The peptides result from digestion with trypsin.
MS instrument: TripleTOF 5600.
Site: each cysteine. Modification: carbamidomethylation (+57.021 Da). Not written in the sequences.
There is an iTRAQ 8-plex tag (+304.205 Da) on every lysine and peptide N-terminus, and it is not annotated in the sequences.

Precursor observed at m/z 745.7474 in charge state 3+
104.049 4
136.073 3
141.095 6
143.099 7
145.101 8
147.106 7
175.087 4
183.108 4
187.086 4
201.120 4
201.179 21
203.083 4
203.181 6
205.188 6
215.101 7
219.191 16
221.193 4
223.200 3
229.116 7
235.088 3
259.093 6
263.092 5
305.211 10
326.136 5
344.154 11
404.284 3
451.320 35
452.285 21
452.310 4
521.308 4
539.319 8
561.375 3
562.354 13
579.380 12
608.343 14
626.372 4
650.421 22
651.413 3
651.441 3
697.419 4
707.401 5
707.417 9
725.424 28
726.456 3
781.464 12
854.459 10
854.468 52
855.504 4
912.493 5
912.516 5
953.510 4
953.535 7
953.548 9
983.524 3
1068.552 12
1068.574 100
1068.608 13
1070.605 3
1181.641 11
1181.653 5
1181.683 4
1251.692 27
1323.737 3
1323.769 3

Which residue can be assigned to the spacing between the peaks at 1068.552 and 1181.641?
For a gap of 113.089, the match is leucine or isoleucine (L/I), with residue mass 113.084.

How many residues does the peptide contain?
Number of residues: 15.

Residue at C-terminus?
Lysine, i.e. K.

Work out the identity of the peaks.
{"451.320": "y1", "579.380": "y2", "650.421": "y3", "781.464": "y4", "912.493": "y5", "983.524": "y6", "452.285": "b1", "539.319": "b2", "725.424": "b4", "854.459": "b5", "953.535": "b6", "1068.552": "b7", "1181.641": "b8", "1323.737": "b10", "562.354": "y2-NH3", "521.308": "b2-H2O", "608.343": "b3-H2O", "707.401": "b4-H2O", "697.419": "a4"}

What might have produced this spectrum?
FSSVEVDLAAMMAQK
ID confidence: 99%

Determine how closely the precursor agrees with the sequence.
Referenced to the computed m/z of 745.7373, the error is +13.6 ppm.

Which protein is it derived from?
Dihydrolipoyl dehydrogenase (Ahy_B01g055422, A0A445AW73), residues 116 to 130; number of other genes with the same peptide: 1.

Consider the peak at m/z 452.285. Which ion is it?
The peak at m/z 452.285 is the ion b1, which here means the first residue (F), charge 1+.